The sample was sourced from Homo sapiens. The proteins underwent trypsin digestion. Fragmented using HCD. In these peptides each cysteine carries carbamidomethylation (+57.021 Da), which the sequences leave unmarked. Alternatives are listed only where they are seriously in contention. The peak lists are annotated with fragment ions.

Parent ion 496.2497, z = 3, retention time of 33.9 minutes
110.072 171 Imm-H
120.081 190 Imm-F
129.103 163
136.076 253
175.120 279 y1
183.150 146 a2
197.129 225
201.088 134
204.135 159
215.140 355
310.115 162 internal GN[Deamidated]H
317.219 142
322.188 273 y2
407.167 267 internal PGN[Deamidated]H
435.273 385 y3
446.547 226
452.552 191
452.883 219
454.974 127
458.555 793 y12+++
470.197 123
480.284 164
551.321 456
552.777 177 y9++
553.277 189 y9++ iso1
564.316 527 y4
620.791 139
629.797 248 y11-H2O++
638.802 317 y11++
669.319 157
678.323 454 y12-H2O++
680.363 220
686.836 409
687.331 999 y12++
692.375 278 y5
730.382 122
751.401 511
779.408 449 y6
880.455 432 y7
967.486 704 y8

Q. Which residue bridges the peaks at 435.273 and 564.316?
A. The separation is 129.043, consistent with glutamate (E) at residue mass 129.043.

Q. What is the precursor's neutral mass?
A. 1485.727 Da [(m/z − 1.00728) × 3].

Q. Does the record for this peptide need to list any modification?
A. Yes, list deamidation on N4.

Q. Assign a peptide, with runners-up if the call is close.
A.
1. LPGN[Deamidated]HSTSQEIFR	very strong, 99%